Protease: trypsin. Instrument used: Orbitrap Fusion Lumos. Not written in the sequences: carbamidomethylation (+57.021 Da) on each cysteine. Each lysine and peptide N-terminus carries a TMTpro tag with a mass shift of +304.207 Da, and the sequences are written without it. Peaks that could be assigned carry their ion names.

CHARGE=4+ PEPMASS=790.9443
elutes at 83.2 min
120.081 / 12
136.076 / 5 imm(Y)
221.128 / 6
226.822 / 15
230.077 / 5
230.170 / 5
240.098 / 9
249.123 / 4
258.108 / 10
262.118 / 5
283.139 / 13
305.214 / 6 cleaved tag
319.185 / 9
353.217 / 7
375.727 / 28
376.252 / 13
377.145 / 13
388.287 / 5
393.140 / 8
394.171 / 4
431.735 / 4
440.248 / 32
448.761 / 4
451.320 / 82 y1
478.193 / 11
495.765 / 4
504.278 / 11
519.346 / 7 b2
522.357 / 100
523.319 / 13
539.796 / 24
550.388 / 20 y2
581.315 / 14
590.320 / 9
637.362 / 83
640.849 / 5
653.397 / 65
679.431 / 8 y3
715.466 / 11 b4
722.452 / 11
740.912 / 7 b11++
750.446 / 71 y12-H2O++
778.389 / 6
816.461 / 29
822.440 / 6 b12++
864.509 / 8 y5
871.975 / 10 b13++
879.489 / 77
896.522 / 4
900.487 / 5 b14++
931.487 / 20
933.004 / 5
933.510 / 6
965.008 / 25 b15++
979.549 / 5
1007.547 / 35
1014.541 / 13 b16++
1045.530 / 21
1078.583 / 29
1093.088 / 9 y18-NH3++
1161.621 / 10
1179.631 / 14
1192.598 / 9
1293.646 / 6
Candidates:
- TIPVPM(+15.99)VVGHEYVGEVVGIGQEVK, 99%
Modifications: oxidation on M6
Formula: C131[13C]14H236N30[15N]4O41S
Calculated mass: 3159.7499 Da
Matched intensity: 26%
Cleavages seen: 12 of 23
Precursor neutral mass: 3159.748 Da
Apparently also in the isolation window: AFNIEQATFNDYMAK/3 at m/z 791.08, with 522.357 [y2] | 523.319 [b2] | 637.362 [b3] | 653.397 [y3] | 816.461 [y4] | 879.489 [b5] | 931.487 [y5] | 1007.547 [b6] | 1045.530 [y6] | 1078.583 [b7] | 1179.631 [b8] | 1192.598 [y7] | 1293.646 [y8]